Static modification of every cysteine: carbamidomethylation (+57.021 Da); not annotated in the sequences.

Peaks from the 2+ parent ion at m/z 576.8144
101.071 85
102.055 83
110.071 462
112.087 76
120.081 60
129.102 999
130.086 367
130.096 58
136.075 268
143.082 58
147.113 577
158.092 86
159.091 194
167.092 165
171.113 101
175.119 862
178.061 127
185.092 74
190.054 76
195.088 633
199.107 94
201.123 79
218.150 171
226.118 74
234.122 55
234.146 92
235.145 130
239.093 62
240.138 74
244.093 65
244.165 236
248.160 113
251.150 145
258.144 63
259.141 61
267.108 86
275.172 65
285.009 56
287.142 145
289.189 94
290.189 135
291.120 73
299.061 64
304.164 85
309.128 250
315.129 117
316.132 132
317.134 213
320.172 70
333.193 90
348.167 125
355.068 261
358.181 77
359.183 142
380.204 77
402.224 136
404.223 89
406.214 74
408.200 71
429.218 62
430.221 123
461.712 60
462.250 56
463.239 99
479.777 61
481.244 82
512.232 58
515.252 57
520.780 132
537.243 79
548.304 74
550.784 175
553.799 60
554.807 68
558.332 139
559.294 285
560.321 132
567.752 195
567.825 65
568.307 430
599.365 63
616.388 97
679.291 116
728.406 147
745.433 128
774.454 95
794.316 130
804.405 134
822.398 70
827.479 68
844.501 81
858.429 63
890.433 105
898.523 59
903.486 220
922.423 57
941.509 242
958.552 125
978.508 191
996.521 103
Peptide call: GHNVETALRR [0.99]
PTMs: none; Formula: C47H81N19O15; Mass error: -1.5 ppm; Explained intensity: 34%; Backbone bonds with an ion: 6 of 9; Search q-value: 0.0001
Peak annotations: 175.119: y1, 195.088: b2, 110.071: imm. H, 568.307: prec-NH3^2+, 309.128: b3, 941.509: y8-NH3, 978.508: b9, 167.092: a2, 728.406: y6-NH3, 804.405: b8-H2O, 745.433: y6, 958.552: y8, 616.388: y5, 158.092: y1-NH3, 102.055: imm. E, 481.244: b9-NH3^2+, 844.501: y7, 537.243: b5, 380.204: a4, 112.087: imm. R-NH3, 548.304: y9^2+, 291.120: b3-H2O, 408.200: b4, 827.479: y7-NH3, 599.365: y5-NH3, 479.777: y8^2+

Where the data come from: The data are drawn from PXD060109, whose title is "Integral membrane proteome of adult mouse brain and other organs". Sample source (organism): Mus musculus. Sample details: genotype: wild type; material: lung; extract: integral membrane fraction (carbonate-extracted); time: adult. Proteolytic enzyme: trypsin.